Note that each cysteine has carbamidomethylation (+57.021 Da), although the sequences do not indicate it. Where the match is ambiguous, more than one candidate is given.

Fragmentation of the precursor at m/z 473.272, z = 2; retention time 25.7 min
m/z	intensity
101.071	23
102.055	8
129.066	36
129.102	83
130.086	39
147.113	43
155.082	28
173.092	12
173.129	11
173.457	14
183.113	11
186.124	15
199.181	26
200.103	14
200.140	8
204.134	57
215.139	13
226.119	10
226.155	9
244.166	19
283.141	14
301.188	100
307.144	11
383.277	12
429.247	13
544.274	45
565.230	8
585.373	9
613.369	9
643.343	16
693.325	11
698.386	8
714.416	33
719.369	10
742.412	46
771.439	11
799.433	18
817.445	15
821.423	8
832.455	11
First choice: LLRETEGK
P(correct): 99%
Calculated monoisotopic mass: 944.5291 Da; Cleavages seen: 6 of 7; Neutral mass: 944.529 Da
Fragment assignments: 102.055 imm. E | 129.102 y1-18 | 130.086 y1-17 | 147.113 y1 | 186.124 y2-18 | 199.181 a2 | 204.134 y2 | 383.277 b3 | 585.373 a5 | 613.369 b5 | 714.416 a6 | 719.369 y6 | 742.412 b6 | 771.439 a7 | 799.433 b7 | 832.455 y7

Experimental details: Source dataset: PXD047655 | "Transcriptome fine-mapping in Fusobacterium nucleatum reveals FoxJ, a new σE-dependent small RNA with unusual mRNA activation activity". The specimen is from Fusobacterium nucleatum subsp. nucleatum ATCC 23726. Experimental condition: strain: ATCC 23726; material: cells; genome: NZ_CP028109.1. Protein digestion was performed with trypsin. The instrument was Orbitrap Fusion, and the fragmentation method was HCD.